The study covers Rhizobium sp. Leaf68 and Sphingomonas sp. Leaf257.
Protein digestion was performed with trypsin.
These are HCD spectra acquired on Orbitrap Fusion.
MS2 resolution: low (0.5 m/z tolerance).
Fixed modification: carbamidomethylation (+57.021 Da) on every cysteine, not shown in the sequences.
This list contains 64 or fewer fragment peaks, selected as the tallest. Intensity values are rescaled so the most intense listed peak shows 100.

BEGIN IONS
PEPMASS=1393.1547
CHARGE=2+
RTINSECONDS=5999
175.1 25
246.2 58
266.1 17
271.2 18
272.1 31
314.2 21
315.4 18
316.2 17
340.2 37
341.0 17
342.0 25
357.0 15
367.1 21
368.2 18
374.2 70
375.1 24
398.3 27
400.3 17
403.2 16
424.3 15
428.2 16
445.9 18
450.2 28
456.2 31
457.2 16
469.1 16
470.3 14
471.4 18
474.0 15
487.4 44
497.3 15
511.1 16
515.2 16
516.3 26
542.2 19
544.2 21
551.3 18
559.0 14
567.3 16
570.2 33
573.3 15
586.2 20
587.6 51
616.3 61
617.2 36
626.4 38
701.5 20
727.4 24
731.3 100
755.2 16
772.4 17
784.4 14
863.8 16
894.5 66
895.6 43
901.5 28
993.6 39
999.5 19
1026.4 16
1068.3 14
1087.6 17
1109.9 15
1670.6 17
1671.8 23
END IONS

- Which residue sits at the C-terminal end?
  Arginine (R)

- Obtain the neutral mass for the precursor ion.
  It comes to 2784.295 Da, via (m/z − 1.00728) × 2.

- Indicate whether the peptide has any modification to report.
  No modification to report.

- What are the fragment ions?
  175.1 (y1), 246.2 (y2), 374.2 (y3), 487.4 (y4), 616.3 (y5), 731.3 (y6), 894.5 (y7), 993.6 (y8), 316.2 (b3), 516.3 (b5), 701.5 (b8), 772.4 (b9), 901.5 (b10), 626.4 (b7-H2O), 1087.6 (a12), 375.1 (y3 M+1), 895.6 (y7 M+1)

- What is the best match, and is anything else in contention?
  LAMAEAGGAETINFAETDVYDELQAR [almost certain]

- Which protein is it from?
  Glutathione-dependent formaldehyde dehydrogenase (HKX05_19815, A0A7Y7QYK4, Sphingomonas sanguinis), residues 223 to 248.